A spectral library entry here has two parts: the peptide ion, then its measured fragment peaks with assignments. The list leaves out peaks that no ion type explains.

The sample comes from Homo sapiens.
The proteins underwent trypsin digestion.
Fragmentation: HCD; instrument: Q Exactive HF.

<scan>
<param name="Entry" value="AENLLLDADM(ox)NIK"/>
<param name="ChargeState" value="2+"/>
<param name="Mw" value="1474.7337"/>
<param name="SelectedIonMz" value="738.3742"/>
<ms2>
  <Peak mz="129.103" intensity="21" ion="y1-H2O"/>
  <Peak mz="147.113" intensity="18" ion="y1"/>
  <Peak mz="173.092" intensity="25" ion="a2"/>
  <Peak mz="201.087" intensity="50" ion="b2"/>
  <Peak mz="315.130" intensity="100" ion="b3"/>
  <Peak mz="339.164" intensity="11" ion="int(ENL-H2O)"/>
  <Peak mz="341.218" intensity="12" ion="int(NLL)"/>
  <Peak mz="342.202" intensity="12" ion="int(LLD)"/>
  <Peak mz="357.179" intensity="13" ion="int(ENL)"/>
  <Peak mz="374.240" intensity="13" ion="y3"/>
  <Peak mz="400.219" intensity="28" ion="a4"/>
  <Peak mz="428.214" intensity="40" ion="b4"/>
  <Peak mz="457.277" intensity="13" ion="y4-CH4SO"/>
  <Peak mz="707.341" intensity="27" ion="y6"/>
  <Peak mz="758.369" intensity="32" ion="y7-CH4SO"/>
  <Peak mz="822.363" intensity="47" ion="y7"/>
  <Peak mz="871.453" intensity="50" ion="y8-CH4SO"/>
  <Peak mz="935.449" intensity="72" ion="y8"/>
  <Peak mz="984.535" intensity="33" ion="y9-CH4SO"/>
  <Peak mz="1031.511" intensity="13" ion="y9-NH3"/>
  <Peak mz="1048.536" intensity="44" ion="y9"/>
</ms2>
</scan>
Estimated confidence: firm, 99%